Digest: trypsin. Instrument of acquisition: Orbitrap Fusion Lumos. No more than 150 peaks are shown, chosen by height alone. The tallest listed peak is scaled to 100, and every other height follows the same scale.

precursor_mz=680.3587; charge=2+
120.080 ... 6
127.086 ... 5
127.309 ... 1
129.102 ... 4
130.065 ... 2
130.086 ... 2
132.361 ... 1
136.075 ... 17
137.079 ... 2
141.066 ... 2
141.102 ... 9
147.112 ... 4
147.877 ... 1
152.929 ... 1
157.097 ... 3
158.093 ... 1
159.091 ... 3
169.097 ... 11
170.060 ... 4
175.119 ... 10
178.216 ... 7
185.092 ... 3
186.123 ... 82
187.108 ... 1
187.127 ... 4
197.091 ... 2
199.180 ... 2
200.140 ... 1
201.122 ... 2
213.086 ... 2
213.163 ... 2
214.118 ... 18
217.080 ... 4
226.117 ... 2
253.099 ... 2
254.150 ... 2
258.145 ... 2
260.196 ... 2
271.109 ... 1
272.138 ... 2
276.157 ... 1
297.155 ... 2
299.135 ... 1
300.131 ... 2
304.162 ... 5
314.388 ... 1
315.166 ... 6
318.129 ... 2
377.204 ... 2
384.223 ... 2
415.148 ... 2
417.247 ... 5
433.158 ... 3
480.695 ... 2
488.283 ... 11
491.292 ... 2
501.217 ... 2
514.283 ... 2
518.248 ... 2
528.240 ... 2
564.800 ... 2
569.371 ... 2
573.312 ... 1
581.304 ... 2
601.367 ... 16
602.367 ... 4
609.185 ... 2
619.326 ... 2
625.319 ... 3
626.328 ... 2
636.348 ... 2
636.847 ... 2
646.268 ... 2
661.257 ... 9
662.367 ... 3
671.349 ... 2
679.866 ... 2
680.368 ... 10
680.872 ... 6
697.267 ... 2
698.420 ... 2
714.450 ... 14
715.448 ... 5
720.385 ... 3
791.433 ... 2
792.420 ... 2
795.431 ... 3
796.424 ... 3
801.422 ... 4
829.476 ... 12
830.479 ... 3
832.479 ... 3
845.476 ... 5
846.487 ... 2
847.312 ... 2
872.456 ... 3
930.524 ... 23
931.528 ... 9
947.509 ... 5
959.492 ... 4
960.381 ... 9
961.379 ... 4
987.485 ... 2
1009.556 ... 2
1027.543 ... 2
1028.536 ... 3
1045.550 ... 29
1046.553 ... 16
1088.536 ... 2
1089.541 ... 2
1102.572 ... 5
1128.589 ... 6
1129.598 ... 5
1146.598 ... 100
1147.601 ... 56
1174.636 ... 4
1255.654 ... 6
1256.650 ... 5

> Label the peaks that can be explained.
175.12 -> y1 +R | 304.16 -> y2 +E | 417.25 -> y3 +L | 488.28 -> y4 +A | 601.37 -> y5 +L | 714.45 -> y6 +I | 829.48 -> y7 +D | 930.52 -> y8 +T | 1045.55 -> y9 +D | 1146.60 -> y10 +T | 214.12 -> b2 +NV | 315.17 -> b3 +T | 646.27 -> b6 +DTD | 158.09 -> y1-NH3 | 1027.54 -> y9-H2O | 1128.59 -> y10-H2O | 564.80 -> y10-H2O++ | 197.09 -> b2-NH3 | 297.16 -> b3-H2O | 186.12 -> a2 | 671.35 -> prec-H2O++ | 201.12 -> internal VT | 217.08 -> internal TD | 318.13 -> internal TDT | 433.16 -> internal TDTD | 187.13 -> a2 isotope | 602.37 -> y5 isotope | 715.45 -> y6 isotope | 830.48 -> y7 isotope | 931.53 -> y8 isotope | 1046.55 -> y9 isotope | 1129.60 -> y10-H2O isotope | 1147.60 -> y10 isotope

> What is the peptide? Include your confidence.
NVTDTDILALER [99%]

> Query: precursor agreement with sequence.
m/z (calc) = 680.3594; error = -1.0 ppm.

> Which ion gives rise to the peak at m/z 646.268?
The m/z 646.268 peak is b6, meaning the first 6 residues (NVTDTD), charge 1+.